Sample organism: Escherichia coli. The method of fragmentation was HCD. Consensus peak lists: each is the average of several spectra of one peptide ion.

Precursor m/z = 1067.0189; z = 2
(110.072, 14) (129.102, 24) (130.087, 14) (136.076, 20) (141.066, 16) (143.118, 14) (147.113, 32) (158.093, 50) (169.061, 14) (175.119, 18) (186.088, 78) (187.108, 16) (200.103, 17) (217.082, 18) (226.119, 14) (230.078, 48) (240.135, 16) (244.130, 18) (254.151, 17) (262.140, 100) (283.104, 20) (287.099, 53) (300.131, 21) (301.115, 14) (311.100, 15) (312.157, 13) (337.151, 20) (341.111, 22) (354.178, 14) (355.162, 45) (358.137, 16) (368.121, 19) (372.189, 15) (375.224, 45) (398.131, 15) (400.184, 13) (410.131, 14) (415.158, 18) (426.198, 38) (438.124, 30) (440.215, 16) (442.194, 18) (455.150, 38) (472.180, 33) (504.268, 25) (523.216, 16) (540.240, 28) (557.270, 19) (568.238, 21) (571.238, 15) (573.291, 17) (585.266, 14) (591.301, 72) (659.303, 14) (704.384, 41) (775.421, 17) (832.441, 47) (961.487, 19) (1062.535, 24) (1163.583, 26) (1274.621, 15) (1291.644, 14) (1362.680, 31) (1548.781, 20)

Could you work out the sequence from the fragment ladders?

The neutral mass is 2132.023 Da for the 2+ precursor at m/z 1067.0189.

y-ion ladder, read starting at the C-terminus, from H2O plus a proton (19.018):
y1 147.113: +128.095 = K
y2 262.140: +115.027 = maybe D
y3 375.224: +113.084 = L/I
y4 504.268: +129.044 = E
y5 591.301: +87.033 = S
y6 704.384: +113.083 = L/I
y7 775.421: +71.037 = A
y8 832.441: +57.020 = G
y9 961.487: +129.046 = E
y10 1062.535: +101.048 = T
y11 1163.583: +101.048 = T
y12 1291.644: +128.061 = Q
y13 1362.680: +71.036 = A
y15 1548.781: +186.101 = a gap (could be S + V, in either order)
Gap from the last y ion to MH+: 584.25 = an unread stretch

b series, N-terminal end first, starting from the mass of a proton (1.007):
b2 186.088: +185.081 = a gap (could be A + N, or G + Q, in either order)
b3 300.131: +114.043 = N
b4 415.158: +115.027 = D
b5 472.180: +57.022 = G
b6 585.266: +113.086 = L/I

Result: [185.081 Da]NDGL[186.101 Da]AQTTEGALSEL[115.027 Da]K, incomplete where a mass is shown. Any L could be I.

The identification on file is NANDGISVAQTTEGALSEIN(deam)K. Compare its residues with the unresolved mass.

Gap 185.081 -> NA (185.080)
Gap 186.101 -> SV (186.100)
Gap 115.027 -> N(deam) (115.027)
Its calculated mass is 2132.023 Da, and the precursor gives 2132.023.

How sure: very strong
Marked peaks:
y(1)-H2O 129.102
y(1)-NH3 130.087
y(1) 147.113
a(2) 158.093
b(2)-NH3 169.061
b(2) 186.088
internal-SV 187.108
internal-AQ 200.103
internal-SE 217.082
internal-ND 230.078
y(2)-H2O 244.130
y(2) 262.140
b(3)-NH3 283.104
internal-NDG 287.099
b(3) 300.131
internal-AND 301.115
internal-ANDG 358.137
y(3) 375.224
b(4)-NH3 398.131
internal-NDGI 400.184
b(4) 415.158
b(5)-NH3 455.150
b(5) 472.180
y(4) 504.268
a(6) 557.270
b(6)-NH3 568.238
y(5)-H2O 573.291
b(6) 585.266
y(5) 591.301
y(6) 704.384
y(7) 775.421
y(8) 832.441
y(9) 961.487
y(10) 1062.535
y(11) 1163.583
y(12)-NH3 1274.621
y(12) 1291.644
y(13) 1362.680
y(15) 1548.781